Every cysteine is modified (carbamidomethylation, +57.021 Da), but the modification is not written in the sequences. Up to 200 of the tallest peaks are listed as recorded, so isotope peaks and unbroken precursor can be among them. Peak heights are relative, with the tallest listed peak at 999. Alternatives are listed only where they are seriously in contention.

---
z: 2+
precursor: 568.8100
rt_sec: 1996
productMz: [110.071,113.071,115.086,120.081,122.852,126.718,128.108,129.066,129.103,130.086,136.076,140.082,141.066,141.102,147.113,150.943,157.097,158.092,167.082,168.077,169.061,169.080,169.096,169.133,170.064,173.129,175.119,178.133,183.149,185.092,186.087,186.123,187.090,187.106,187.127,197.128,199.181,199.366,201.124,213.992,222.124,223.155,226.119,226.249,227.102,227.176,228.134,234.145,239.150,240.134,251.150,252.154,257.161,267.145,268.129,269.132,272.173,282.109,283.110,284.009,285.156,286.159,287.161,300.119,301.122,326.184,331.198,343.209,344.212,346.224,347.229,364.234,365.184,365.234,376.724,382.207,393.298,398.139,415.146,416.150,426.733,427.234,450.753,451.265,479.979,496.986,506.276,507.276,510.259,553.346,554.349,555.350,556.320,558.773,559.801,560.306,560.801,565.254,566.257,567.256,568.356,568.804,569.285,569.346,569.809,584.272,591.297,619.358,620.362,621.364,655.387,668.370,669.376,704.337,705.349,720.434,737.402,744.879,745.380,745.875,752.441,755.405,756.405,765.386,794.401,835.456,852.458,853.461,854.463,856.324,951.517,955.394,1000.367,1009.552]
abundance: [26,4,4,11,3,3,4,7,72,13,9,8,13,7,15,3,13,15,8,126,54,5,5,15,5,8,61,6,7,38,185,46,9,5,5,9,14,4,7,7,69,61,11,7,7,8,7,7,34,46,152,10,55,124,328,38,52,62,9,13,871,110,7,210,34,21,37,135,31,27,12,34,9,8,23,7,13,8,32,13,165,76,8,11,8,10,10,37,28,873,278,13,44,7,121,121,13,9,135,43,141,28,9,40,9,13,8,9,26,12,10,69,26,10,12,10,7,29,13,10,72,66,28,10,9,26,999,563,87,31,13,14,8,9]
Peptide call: QGVPSDPLPAR, 90%
Mods: none
Monoisotopic mass: 1135.5986 Da
Error: +6.0 ppm
Explained intensity: 80%
Bond coverage: 7 of 10
Protein: Sorting nexin-15 (SNX15, Q9NRS6)
Residues: 304-314
Taxon: Homo sapiens
Order not shown by the fragments: Q1-G2, P7-L8, P9-A10
Peak annotations: 129.103: int(GV-28), 141.102: int(PA-28), 157.097: int(GV), 158.092: a2, 167.082: int(PS-18), 168.077: b2-18, 169.061: b2-17, 169.080: b2-18 13C, 169.096: int(PA), 169.133: int(VP-28), 175.119: y1, 185.092: int(PS), 186.087: b2, 187.090: b2 13C, 197.128: int(VP), 257.161: a3, 267.145: b3-18, 268.129: b3-17, 269.132: b3-17 13C, 282.109: int(PSD-18), 283.110: int(PSD-18) 13C, 285.156: b3, 286.159: b3 13C, 287.161: b3 13C2, 300.119: int(PSD), 301.122: int(PSD) 13C, 326.184: y3-17, 343.209: y3, 344.212: y3 13C, 365.184: b4-17, 382.207: b4, 426.733: y8^2, 427.234: y8^2 13C, 510.259: int(PSDPL), 553.346: y5, 554.349: y5 13C, 555.350: y5 13C2, 559.801: precursor-18^2, 560.306: precursor-18^2 13C, 566.257: b6-18, 567.256: b6-18 13C, 568.804: precursor^2, 584.272: b6, 668.370: y6, 669.376: y6 13C, 737.402: y7-18, 755.405: y7, 756.405: y7 13C, 794.401: b8, 852.458: y8, 853.461: y8 13C, 854.463: y8 13C2, 951.517: y9

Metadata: The material is from Homo sapiens. Fragmentation by HCD.